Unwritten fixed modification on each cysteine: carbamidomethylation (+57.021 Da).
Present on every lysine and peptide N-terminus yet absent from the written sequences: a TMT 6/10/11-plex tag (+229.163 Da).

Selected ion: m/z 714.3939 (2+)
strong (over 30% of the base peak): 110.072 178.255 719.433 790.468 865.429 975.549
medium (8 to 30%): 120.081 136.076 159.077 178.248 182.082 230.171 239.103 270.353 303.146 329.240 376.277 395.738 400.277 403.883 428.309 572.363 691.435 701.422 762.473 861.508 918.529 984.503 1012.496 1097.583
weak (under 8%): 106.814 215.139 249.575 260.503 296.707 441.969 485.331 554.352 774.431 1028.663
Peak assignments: 182.082 y1; 239.103 y2; 329.240 b1; 428.309 b2; 485.331 b3; 572.363 b4; 719.433 b5; 790.468 b6; 861.508 b7; 918.529 b8; 975.549 b9; 554.352 b4-H2O; 701.422 b5-H2O; 691.435 a5; 762.473 a6; 159.077 internal TG; 215.139 internal IT; 120.081 imm(F); 136.076 imm(Y); 230.171 tag ion
Candidate: VVGSFAAGGITGY
Probability: 0.99
Formula: C63[13C]4H103N14[15N]O19 | Precursor mass error: +5.1 ppm | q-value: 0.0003 | Taxon: Desulfitobacterium hafniense | Specificity: one end was not made by the enzyme | Residues whose order the peaks leave open: I10-T11

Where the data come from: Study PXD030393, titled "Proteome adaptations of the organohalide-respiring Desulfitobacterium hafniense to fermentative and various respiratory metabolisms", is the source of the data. Derived from Desulfitobacterium hafniense DCB-2. Experimental condition: strain: DCB-2; material: cells; extract: OFF-Gel peptide fraction; fraction: 04. Enzyme: trypsin. Instrument = Orbitrap Fusion Lumos; fragmentation = HCD.